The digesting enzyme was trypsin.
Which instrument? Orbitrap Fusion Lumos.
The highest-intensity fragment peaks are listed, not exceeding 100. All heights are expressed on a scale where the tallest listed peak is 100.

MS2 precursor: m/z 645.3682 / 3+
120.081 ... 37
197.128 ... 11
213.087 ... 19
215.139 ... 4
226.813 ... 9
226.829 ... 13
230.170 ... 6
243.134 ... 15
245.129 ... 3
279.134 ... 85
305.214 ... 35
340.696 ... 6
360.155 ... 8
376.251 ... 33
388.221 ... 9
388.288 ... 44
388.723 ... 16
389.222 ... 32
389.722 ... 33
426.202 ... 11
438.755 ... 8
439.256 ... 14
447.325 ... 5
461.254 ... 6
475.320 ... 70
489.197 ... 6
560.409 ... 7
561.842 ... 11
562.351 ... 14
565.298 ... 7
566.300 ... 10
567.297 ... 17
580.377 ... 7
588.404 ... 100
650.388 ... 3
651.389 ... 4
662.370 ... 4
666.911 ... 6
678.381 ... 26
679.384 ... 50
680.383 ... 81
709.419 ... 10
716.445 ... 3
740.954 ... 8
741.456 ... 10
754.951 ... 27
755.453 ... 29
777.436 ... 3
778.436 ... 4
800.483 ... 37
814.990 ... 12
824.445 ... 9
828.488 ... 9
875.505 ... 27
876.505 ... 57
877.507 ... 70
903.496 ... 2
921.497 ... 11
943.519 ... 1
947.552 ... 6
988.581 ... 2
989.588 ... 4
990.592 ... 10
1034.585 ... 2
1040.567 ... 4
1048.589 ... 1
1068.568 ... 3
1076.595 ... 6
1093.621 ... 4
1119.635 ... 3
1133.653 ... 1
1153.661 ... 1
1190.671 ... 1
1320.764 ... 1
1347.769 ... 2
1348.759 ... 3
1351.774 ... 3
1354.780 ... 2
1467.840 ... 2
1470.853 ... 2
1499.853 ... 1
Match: (tmtpro)-AVLPDFEK(tmtpro)FPY
Certainty: very high
Next best: none close
Elemental formula: C82[13C]14H142N14[15N]4O23
Calculated mass: 1933.0846 Da
Error: -1.0 ppm
Explained intensity: 43%
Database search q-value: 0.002
Peptide ends: one end was not made by the enzyme
Stretches of unproven order: P4-D5, P10-Y11
Interpreted peaks:
m/z 279.134: y2
m/z 426.202: y3
m/z 376.251: b1
m/z 475.320: b2
m/z 588.404: b3
m/z 800.483: b5
m/z 947.552: b6
m/z 1076.595: b7
m/z 754.951: b8(2+)
m/z 828.488: b9(2+)
m/z 447.325: a2
m/z 560.409: a3
m/z 360.155: int PDF
m/z 489.197: int PDFE
m/z 709.419: int FEK(tmtpro)
m/z 824.445: int DFEK(tmtpro)
m/z 921.497: int PDFEK(tmtpro)
m/z 1068.568: int PDFEK(tmtpro)F
m/z 120.081: imm F
m/z 305.214: cleaved tag
m/z 755.453: b8(2+) isotope